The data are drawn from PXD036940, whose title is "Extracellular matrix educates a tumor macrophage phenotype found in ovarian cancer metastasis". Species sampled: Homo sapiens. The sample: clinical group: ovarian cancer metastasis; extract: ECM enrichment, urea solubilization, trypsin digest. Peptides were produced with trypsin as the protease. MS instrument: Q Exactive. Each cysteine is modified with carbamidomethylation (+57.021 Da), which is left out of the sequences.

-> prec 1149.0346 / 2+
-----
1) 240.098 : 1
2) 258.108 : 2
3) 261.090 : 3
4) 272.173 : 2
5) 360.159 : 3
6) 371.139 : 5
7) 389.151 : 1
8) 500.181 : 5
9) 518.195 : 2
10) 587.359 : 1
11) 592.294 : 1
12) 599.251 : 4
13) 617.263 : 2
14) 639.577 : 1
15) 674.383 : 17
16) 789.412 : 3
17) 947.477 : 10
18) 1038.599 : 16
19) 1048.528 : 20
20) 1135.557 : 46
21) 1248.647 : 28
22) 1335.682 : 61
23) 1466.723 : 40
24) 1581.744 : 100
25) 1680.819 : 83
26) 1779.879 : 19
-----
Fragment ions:
272.173 y2
587.359 y5
674.383 y6
789.412 y7
947.477 y9
1048.528 y10
1135.557 y11
1248.647 y12
1335.682 y13
1466.723 y14
1581.744 y15
1680.819 y16
1779.879 y17
258.108 b2
389.151 b3
518.195 b4
617.263 b5
240.098 b2-H2O
371.139 b3-H2O
500.181 b4-H2O
599.251 b5-H2O
261.090 internal ME
360.159 internal MEV
Best hit: EQMEVVN(+0.98)MSLSTSADSLTTPR - 0.99
Modifications: deamidation on N7; Chemical formula: C93H157N25O38S2; Calculated mass: 2296.0563 Da; Explained intensity: 96%; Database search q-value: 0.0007; From protein: Laminin subunit alpha-4 (LAMA4, Q16363); Organism: Homo sapiens; Residues whose order the peaks leave open: E1-Q2, S13-A14, L17-T19, P20-R21